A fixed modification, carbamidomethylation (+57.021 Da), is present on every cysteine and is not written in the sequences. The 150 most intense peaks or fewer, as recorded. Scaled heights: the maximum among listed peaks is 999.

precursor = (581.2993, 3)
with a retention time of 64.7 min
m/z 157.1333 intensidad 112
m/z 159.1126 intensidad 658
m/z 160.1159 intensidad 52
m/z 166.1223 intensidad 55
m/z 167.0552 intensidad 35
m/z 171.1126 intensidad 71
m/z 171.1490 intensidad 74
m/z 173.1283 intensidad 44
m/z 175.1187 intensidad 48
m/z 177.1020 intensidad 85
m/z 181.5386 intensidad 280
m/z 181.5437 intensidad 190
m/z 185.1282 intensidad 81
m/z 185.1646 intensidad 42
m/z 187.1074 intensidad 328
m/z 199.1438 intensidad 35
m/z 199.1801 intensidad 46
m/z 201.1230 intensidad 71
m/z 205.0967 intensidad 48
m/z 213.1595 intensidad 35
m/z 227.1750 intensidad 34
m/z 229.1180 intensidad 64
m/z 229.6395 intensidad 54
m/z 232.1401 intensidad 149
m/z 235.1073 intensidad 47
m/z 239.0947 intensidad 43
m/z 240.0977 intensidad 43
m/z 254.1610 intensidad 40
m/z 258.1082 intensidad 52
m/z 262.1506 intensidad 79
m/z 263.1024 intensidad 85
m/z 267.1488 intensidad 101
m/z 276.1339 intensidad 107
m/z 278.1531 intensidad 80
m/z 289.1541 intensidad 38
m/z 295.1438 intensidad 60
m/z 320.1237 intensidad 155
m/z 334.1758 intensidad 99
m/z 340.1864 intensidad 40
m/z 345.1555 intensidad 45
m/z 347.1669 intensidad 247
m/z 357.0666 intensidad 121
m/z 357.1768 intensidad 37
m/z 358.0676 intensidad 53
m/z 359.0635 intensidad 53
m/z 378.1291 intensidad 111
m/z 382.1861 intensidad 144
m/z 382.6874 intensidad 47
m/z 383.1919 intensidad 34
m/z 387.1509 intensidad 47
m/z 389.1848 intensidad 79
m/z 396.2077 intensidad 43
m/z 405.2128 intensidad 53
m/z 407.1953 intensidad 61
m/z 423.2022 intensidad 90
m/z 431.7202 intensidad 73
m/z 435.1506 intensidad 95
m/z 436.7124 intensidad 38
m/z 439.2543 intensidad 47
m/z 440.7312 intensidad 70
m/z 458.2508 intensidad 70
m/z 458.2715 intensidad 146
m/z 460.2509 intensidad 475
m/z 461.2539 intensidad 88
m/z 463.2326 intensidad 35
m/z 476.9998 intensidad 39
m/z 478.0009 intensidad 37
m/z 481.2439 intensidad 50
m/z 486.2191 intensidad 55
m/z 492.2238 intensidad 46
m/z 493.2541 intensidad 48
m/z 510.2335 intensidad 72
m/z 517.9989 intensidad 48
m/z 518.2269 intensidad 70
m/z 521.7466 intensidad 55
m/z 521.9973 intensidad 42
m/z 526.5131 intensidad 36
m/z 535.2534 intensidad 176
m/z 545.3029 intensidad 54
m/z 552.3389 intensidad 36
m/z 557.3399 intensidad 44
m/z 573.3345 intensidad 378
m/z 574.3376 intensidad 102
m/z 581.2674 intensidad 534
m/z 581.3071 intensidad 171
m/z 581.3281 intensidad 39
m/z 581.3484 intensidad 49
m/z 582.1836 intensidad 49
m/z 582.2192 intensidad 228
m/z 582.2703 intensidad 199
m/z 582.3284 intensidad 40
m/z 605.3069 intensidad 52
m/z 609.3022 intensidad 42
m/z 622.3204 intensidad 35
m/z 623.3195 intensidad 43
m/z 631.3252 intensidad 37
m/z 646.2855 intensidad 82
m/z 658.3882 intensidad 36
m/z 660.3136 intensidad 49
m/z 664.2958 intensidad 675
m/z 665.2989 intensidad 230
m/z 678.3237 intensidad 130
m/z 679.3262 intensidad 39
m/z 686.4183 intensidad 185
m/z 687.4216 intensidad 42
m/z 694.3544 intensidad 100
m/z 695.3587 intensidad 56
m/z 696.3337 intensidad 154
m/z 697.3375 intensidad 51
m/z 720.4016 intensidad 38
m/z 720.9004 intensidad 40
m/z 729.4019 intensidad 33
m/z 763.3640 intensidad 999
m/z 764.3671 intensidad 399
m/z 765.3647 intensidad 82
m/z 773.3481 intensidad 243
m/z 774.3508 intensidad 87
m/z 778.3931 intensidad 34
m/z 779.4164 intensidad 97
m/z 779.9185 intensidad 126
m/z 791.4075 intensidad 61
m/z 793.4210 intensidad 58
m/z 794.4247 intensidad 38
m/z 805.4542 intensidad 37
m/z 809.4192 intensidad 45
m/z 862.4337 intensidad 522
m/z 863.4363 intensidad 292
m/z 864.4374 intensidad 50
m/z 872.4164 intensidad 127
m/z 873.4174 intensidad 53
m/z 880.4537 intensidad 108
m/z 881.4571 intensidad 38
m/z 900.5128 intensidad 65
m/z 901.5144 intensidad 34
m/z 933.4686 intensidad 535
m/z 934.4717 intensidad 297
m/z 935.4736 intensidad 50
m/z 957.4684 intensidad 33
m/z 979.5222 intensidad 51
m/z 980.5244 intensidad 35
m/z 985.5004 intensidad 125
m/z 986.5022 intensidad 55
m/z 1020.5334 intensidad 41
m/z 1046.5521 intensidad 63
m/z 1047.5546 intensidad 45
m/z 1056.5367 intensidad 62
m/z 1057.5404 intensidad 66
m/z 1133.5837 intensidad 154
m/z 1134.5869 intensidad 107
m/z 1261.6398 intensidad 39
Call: SVFFQSLAVVEQEMK
ID confidence: very strong
Chemical formula: C79H124N18O24S; Calculated mass: 1740.8757 Da; Bond coverage: 12 of 14; Protein match: 26S proteasome non-ATPase regulatory subunit 6 (PSMD6, Q15008); Position in protein: 269-283; Species: Homo sapiens; Peptide ends: one end was not made by the enzyme
Assignments: int LA-CO = 157.13, a(2) = 159.11, a(2) isotope = 160.12, int AV = 171.11, int VV-CO = 171.15, int SL-CO = 173.13, int LA = 185.13, b(2) = 187.11, int VV = 199.14, int SL = 201.12, int VE = 229.12, int EQ-H2O = 240.10, int EQ = 258.11, int FF-CO = 267.15, int FQ = 276.13, y(2) = 278.15, int FF = 295.14, b(3) = 334.18, int VEQ = 357.18, y(6) 2+ = 382.19, y(6) 2+ isotope = 382.69, y(6) 2+ 2nd isotope = 383.19, int EQE = 387.15, y(3)-H2O = 389.18, y(3) = 407.20, y(7)-NH3 2+ = 423.20, y(7) 2+ = 431.72, b(4)-H2O = 463.23, b(4) = 481.24, int VEQE = 486.22, int FFQS = 510.23, y(4)-NH3 = 518.23, y(4) = 535.25, a(5) = 581.31, b(5) = 609.30, y(11)-H2O 2+ = 622.32, y(11) 2+ = 631.33, y(5)-H2O = 646.29, y(5) = 664.30, y(5) isotope = 665.30, b(6)-H2O = 678.32, b(6)-H2O isotope = 679.33, b(6) = 696.33, b(6) isotope = 697.34, y(6) = 763.36, y(6) isotope = 764.37, y(6) 2nd isotope = 765.36, y(13) 2+ = 778.39, b(7)-H2O = 791.41, b(7) = 809.42, y(7) = 862.43, y(7) isotope = 863.44, y(7) 2nd isotope = 864.44, b(8) = 880.45, b(8) isotope = 881.46, y(8) = 933.47, y(8) isotope = 934.47, y(8) 2nd isotope = 935.47, b(9) = 979.52, b(9) isotope = 980.52, y(9) = 1046.55, y(9) isotope = 1047.55, y(10) = 1133.58, y(10) isotope = 1134.59, y(11) = 1261.64

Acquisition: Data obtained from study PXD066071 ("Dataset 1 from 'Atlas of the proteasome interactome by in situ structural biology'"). organism=Homo sapiens. Sample conditions: treatment: in situ SDA crosslinking with UV; fraction: SEC fraction 7. Cleavage enzyme: trypsin. MS used: Orbitrap Eclipse.